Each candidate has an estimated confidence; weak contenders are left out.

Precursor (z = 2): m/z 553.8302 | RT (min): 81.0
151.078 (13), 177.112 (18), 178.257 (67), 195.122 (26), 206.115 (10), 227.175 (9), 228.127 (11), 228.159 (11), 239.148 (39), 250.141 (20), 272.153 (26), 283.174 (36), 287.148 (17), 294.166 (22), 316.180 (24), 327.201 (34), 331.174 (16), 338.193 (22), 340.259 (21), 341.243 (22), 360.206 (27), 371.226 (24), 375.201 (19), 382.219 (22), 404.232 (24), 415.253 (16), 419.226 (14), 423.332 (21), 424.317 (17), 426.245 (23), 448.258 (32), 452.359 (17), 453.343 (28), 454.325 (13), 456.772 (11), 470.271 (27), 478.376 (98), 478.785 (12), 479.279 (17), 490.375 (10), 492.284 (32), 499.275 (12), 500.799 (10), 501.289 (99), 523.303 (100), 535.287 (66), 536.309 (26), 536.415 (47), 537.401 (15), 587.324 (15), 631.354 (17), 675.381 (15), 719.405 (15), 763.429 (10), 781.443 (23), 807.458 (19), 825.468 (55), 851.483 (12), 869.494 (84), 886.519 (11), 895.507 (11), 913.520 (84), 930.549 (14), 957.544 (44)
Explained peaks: 360.21: y3, 227.18: b2, 340.26: b3, 453.34: b4, 957.54: b8-H2O
Call: LLLLM[Oxidation]FEVL
Conf.: probable
Mods: oxidation on M5
Cleavages seen: 4 of 8
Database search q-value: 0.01
Residues the ladder does not order: M5-F6, E7-L9

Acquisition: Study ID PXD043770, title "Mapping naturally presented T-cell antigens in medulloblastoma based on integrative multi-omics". The sample analysed here came from Homo sapiens. Conditions of this sample: material: brain tumor tissue; clinical group: medulloblastoma; extract: HLA class I immunoprecipitation (W6/32). No protease was used to prepare these peptides. MS/MS on Orbitrap Fusion Lumos, fragmentation by CID.